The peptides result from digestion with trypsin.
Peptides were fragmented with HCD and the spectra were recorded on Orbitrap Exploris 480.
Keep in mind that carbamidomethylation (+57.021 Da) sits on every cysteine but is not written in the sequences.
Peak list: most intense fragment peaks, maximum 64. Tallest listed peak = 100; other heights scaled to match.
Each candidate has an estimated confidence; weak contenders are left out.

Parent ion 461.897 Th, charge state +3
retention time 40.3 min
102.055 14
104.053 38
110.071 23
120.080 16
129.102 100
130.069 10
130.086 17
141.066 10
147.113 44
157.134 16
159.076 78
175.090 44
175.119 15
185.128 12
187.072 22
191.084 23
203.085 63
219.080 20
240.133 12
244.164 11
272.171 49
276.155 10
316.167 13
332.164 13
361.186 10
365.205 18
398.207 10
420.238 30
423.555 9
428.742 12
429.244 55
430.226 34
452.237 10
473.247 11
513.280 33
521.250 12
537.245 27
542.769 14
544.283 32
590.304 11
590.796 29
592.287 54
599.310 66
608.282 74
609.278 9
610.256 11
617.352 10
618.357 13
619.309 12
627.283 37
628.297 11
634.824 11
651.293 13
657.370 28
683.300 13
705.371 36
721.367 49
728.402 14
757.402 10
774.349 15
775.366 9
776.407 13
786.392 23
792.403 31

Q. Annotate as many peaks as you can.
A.
147.113: y1
398.207: y3
627.283: y5
774.349: y6
542.769: y9^2
599.310: y10^2
634.824: y11^2
423.555: y11^3
187.072: b2
513.280: b5
757.402: b7
129.102: y1-H2O
130.086: y1-NH3
609.278: y5-H2O
610.256: y5-NH3
590.304: y10-H2O^2
590.796: y10-NH3^2
159.076: a2
110.071: immonium H
120.080: immonium F

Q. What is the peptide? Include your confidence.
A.
* DALRGPFNDNHK (near certain, 99%)
Probably mixed in: MAIANTM[Oxidation]R (2+), giving y1 175.119, b2 203.085, b3 316.167, y4 537.245, y5 608.282, y6 721.367, y7 792.403